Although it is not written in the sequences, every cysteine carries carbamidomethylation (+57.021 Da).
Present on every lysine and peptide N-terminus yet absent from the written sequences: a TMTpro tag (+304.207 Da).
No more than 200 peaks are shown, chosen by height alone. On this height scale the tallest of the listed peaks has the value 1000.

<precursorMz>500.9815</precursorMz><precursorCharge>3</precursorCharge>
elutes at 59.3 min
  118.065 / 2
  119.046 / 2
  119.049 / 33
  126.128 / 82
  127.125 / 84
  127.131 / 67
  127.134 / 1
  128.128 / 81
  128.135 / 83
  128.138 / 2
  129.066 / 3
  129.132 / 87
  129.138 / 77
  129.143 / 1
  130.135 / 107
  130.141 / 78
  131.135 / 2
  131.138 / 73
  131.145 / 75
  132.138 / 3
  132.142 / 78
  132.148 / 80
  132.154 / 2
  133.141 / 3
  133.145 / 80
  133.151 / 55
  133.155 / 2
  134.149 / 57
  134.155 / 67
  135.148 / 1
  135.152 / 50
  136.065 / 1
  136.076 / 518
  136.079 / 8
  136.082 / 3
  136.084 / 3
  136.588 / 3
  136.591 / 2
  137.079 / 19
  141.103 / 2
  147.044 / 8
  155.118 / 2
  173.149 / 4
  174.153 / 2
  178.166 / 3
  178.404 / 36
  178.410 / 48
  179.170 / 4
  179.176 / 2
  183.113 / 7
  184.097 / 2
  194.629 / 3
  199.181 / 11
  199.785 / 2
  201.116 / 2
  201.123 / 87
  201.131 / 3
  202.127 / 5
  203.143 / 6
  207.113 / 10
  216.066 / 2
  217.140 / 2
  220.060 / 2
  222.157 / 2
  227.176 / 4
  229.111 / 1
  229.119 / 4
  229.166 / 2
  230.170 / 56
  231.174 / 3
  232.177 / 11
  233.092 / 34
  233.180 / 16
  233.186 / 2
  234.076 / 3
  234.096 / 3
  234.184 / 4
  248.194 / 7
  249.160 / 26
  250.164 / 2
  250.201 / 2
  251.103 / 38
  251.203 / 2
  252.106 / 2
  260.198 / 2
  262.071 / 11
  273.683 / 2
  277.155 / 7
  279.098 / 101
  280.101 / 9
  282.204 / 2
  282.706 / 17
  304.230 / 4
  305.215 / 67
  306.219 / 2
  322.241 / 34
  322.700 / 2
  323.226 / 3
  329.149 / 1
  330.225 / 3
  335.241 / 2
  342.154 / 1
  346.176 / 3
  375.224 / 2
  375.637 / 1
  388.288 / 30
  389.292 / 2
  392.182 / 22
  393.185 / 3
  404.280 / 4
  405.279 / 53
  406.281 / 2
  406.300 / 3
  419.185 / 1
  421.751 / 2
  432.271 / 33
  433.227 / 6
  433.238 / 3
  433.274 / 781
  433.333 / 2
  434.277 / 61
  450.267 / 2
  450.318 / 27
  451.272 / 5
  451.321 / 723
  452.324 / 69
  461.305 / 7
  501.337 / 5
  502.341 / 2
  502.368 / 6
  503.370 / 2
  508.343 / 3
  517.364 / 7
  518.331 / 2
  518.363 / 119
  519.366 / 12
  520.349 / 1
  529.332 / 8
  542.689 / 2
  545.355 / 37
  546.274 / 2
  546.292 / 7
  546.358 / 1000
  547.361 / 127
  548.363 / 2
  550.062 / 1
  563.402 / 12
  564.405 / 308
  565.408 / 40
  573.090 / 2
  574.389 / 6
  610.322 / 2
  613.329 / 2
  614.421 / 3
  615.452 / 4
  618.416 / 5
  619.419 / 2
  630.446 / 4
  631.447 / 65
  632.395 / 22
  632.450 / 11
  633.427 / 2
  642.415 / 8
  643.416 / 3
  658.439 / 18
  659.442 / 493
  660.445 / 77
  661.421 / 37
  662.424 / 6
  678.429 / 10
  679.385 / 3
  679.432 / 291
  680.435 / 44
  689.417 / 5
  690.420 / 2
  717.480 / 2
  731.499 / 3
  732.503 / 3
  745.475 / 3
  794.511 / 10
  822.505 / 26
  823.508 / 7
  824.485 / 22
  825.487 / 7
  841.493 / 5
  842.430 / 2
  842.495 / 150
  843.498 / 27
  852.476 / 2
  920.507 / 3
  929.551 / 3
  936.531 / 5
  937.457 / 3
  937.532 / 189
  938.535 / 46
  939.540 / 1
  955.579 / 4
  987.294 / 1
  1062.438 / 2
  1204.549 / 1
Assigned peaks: 126.128 is reporter ion | 127.125 is reporter ion | 127.131 is reporter ion | 127.134 is reporter ion | 128.128 is reporter ion | 128.135 is reporter ion | 128.138 is reporter ion | 129.132 is reporter ion | 129.138 is reporter ion | 129.143 is reporter ion | 130.135 is reporter ion | 130.141 is reporter ion | 131.135 is reporter ion | 131.138 is reporter ion | 131.145 is reporter ion | 132.138 is reporter ion | 132.142 is reporter ion | 132.148 is reporter ion | 132.154 is reporter ion | 133.141 is reporter ion | 133.145 is reporter ion | 133.151 is reporter ion | 133.155 is reporter ion | 134.149 is reporter ion | 134.155 is reporter ion | 135.148 is reporter ion | 135.152 is reporter ion | 136.076 is imm Y | 199.181 is int(LL-CO) | 201.123 is int(DL-CO) | 202.127 is int(DL-CO) iso1 | 227.176 is int(LL) | 229.119 is int(DL) | 249.160 is int(LY-CO) | 250.164 is int(LY-CO) iso1 | 251.103 is int(YD-CO) | 252.106 is int(YD-CO) iso1 | 277.155 is int(LY) | 279.098 is int(YD) | 280.101 is int(YD) iso1 | 282.706 is y2^2+ | 305.215 is cleaved tag | 306.219 is cleaved tag iso1 | 392.182 is int(LYD) | 393.185 is int(LYD) iso1 | 405.279 is a1 | 406.281 is a1 iso1 | 421.751 is y4^2+ | 433.274 is b1 | 434.277 is b1 iso1 | 451.321 is y1 | 452.324 is y1 iso1 | 518.363 is a2 | 519.366 is a2 iso1 | 529.332 is b2-NH3 | 546.358 is b2 | 547.361 is b2 iso1 | 548.363 is b2 iso2 | 564.405 is y2 | 565.408 is y2 iso1 | 631.447 is a3 | 632.450 is a3 iso1 | 642.415 is b3-NH3 | 643.416 is b3-NH3 iso1 | 659.442 is b3 | 660.445 is b3 iso1 | 661.421 is y3-H2O | 662.424 is y3-H2O iso1 | 679.432 is y3 | 680.435 is y3 iso1 | 794.511 is a4 | 822.505 is b4 | 823.508 is b4 iso1 | 824.485 is y4-H2O | 825.487 is y4-H2O iso1 | 842.495 is y4 | 843.498 is y4 iso1 | 920.507 is b5-NH3 | 937.532 is b5 | 938.535 is b5 iso1 | 939.540 is b5 iso2 | 955.579 is y5
Peptide call: QLLYDLK
How sure: confident, 99%
Close rivals: none
Mods: only the fixed ones | Elemental formula: C58[13C]14H119N11[15N]4O18 | Theoretical neutral mass: 1499.9209 Da | Error: +1.2 ppm | Intensity explained: 90% | Cleavages seen: 6 of 6 | Protein match: C-1-tetrahydrofolate synthase, cytoplasmic (MTHFD1, P11586) | Organism: Homo sapiens | Measured neutral mass: 1499.923 Da | Termini: one end was not made by the enzyme | Order not shown by the fragments: none

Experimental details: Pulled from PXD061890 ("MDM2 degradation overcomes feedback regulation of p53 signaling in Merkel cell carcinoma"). Sample species: Homo sapiens. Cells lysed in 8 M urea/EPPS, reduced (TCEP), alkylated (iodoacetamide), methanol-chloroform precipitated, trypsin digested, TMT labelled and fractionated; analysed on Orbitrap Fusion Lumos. Proteins were proteolysed with trypsin. Acquired on Orbitrap Fusion Lumos with HCD.